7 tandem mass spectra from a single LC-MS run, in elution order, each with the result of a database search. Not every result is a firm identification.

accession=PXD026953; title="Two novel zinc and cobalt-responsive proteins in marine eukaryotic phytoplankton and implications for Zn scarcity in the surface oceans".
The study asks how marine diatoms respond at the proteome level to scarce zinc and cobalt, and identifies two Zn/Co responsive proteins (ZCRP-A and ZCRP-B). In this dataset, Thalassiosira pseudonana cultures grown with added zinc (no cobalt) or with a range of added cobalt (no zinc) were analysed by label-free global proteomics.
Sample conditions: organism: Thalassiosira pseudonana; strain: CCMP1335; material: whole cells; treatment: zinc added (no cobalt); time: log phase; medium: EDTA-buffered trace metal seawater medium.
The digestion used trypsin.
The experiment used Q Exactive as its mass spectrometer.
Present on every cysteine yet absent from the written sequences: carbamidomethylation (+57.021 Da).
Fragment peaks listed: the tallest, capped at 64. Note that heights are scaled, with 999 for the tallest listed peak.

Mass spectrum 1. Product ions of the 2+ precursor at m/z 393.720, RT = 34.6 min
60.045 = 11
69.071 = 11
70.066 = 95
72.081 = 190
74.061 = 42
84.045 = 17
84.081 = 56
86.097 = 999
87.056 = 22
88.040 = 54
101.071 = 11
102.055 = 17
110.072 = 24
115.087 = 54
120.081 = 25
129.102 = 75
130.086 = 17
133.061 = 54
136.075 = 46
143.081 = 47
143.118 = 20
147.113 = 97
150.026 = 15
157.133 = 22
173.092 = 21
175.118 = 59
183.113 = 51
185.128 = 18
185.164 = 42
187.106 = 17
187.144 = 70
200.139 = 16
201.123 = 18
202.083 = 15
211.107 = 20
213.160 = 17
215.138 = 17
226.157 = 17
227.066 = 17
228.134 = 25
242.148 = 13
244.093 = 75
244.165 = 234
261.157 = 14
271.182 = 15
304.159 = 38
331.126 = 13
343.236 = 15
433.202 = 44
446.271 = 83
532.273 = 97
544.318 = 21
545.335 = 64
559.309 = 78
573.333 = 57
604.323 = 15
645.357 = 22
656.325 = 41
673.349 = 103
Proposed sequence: LNSEVPK (fair)
Labelled peaks: {"147.113": "y1", "244.165": "y2", "343.236": "y3", "559.309": "y5", "673.349": "y6", "228.134": "b2", "129.102": "y1-H2O", "130.086": "y1-NH3", "226.157": "y2-H2O", "656.325": "y6-NH3", "211.107": "b2-NH3", "200.139": "a2", "202.083": "int NS", "331.126": "int NSE", "60.045": "Imm-S", "70.066": "Imm-P", "72.081": "Imm-V", "84.045": "Imm-E-H2O", "84.081": "Imm-K-NH3", "86.097": "Imm-L/I", "87.056": "Imm-N", "102.055": "Imm-E"}

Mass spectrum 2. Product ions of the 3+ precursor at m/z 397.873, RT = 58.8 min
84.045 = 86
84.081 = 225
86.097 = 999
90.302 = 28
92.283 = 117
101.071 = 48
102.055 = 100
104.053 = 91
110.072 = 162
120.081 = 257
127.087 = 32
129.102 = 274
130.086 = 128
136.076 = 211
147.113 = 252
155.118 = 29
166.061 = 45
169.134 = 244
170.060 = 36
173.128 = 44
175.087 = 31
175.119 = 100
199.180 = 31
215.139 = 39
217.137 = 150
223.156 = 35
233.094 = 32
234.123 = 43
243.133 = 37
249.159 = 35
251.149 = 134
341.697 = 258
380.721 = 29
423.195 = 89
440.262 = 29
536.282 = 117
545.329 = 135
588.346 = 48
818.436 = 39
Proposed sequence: none found

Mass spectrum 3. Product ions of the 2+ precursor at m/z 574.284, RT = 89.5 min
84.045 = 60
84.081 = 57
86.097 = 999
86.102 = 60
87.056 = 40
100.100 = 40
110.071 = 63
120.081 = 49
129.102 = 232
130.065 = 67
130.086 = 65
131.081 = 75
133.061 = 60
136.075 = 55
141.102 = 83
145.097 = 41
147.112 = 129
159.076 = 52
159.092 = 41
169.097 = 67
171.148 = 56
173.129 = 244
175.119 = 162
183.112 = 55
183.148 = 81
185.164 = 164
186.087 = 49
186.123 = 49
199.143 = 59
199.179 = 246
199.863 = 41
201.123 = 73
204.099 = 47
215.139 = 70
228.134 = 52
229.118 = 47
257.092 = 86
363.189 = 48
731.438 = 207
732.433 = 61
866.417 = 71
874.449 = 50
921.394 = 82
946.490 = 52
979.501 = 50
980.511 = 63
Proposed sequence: unidentified

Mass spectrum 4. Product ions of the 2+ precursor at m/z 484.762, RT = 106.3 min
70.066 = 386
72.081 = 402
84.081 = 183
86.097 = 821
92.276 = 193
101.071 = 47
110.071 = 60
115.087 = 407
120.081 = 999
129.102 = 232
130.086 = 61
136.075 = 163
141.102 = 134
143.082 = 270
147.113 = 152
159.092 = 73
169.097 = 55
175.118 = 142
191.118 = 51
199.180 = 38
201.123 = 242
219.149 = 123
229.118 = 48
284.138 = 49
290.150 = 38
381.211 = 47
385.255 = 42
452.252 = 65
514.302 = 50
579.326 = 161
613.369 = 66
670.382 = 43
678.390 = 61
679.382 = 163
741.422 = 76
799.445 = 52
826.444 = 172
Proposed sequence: AAFNLAAYK (fair)
Labelled peaks: {"147.113": "y1", "381.211": "y3", "452.252": "y4", "679.382": "y6", "826.444": "y7", "143.082": "b2", "290.150": "b3", "129.102": "y1-H2O", "130.086": "y1-NH3", "115.087": "a2", "84.081": "Imm-K-NH3", "86.097": "Imm-L/I", "120.081": "Imm-F", "136.075": "Imm-Y"}

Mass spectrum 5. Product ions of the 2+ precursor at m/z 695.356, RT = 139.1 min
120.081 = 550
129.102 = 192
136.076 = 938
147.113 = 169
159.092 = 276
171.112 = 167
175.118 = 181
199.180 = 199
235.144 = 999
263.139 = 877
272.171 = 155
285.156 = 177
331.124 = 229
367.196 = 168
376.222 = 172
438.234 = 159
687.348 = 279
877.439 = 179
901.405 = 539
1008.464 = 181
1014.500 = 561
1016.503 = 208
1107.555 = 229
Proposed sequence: unidentified

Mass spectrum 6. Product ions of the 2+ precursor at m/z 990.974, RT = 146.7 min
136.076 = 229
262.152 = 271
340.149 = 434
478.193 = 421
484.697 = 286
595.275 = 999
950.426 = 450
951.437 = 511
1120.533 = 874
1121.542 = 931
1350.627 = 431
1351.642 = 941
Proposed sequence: HGLGTEGHASDTCKQRAR (tentative) / QVESSVTEGLSESQAWSR isolated at M+1 (speculative)
Another sequence also explains some of the peaks.
Labelled peaks (best match): {"1121.542": "y9", "595.275": "b6"}

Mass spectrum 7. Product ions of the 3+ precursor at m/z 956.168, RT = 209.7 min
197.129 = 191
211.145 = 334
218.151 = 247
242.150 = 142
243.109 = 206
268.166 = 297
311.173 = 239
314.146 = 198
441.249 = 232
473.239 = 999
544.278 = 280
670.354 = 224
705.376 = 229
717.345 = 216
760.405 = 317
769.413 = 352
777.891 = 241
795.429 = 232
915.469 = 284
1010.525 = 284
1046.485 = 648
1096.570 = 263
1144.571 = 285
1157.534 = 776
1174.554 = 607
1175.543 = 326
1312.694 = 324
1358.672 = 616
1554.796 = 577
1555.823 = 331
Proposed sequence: no reliable match